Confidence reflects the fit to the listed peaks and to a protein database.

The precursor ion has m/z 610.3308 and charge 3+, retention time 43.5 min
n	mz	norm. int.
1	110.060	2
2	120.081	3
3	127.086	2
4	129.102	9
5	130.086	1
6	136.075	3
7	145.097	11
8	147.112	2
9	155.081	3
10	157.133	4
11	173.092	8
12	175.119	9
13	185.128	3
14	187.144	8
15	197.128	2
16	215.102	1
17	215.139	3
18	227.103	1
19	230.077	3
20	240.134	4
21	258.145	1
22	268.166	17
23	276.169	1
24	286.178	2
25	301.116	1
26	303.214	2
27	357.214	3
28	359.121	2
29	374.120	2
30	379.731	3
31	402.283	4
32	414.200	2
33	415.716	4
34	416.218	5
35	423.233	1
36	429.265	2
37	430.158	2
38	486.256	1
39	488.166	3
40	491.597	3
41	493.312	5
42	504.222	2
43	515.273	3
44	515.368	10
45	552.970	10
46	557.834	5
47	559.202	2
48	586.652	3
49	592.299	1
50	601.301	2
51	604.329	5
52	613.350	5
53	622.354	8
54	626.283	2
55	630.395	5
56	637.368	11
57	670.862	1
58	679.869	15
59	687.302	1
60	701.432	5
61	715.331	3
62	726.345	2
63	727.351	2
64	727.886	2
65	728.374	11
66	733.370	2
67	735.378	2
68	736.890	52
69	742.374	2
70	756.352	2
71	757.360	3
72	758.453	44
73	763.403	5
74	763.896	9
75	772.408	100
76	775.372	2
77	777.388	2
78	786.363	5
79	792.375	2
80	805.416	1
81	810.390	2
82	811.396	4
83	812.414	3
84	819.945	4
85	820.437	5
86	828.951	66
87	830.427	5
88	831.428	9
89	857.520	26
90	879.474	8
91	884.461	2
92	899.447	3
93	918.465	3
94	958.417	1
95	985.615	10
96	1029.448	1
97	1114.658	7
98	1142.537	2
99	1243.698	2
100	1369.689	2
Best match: ATLANDEEKVGADIVKR (prob. 99%)
Mods: none
Chemical formula: C77H133N23O28
Theoretical neutral mass: 1827.9690 Da
Precursor error: +0.8 ppm
Share of listed intensity explained: 82%
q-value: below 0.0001
From protein: RuBisCO large subunit-binding protein subunit beta, chloroplastic (KIW84_060500, A0A9D4W1M3)
Position in protein: 477-493
Species: Pisum sativum
Order taken from the database: none
Marked peaks: 145.097 -> a2, 155.081 -> b2-H2O, 157.133 -> internal LA-CO, 173.092 -> b2, 175.119 -> y1, 185.128 -> internal LA, 187.144 -> internal TL-CO, 197.128 -> internal TL-H2O, 215.139 -> internal TL, 230.077 -> internal ND, 240.134 -> internal EK-H2O, 258.145 -> internal EK, 268.166 -> b3-H2O, 286.178 -> b3, 301.116 -> internal AND, 303.214 -> y2, 357.214 -> b4, 359.121 -> internal NDE, 374.120 -> internal DEE, 379.731 -> y7^2, 402.283 -> y3, 414.200 -> internal LAND, 429.265 -> y8^2, 430.158 -> internal ANDE, 486.256 -> internal EEKV, 488.166 -> internal NDEE, 493.312 -> y9^2, 515.273 -> y14^3, 515.368 -> y4, 552.970 -> y15^3, 557.834 -> y10^2, 586.652 -> y16^3, 604.329 -> prec-H2O^3, 613.350 -> y11-H2O^2, 622.354 -> y11^2, 630.395 -> y5, 670.862 -> y12-H2O^2, 679.869 -> y12^2, 701.432 -> y6, 715.331 -> b7, 727.886 -> y13-H2O^2, 728.374 -> y13-NH3^2, 736.890 -> y13^2, 758.453 -> y7, 763.403 -> y14-H2O^2, 763.896 -> b15^2, 772.408 -> y14^2, 819.945 -> y15-H2O^2, 820.437 -> y15-NH3^2, 828.951 -> y15^2, 857.520 -> y8, 879.474 -> y16^2, 985.615 -> y9, 1114.658 -> y10, 1243.698 -> y11

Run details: The sample analysed here came from Lathyrus oleraceus. Experimental condition: material: chloroplast membrane fraction; extract: sucrose gradient membrane fraction, in-gel tryptic digest. Protease for the digest: trypsin. The measurements were made on Orbitrap Eclipse.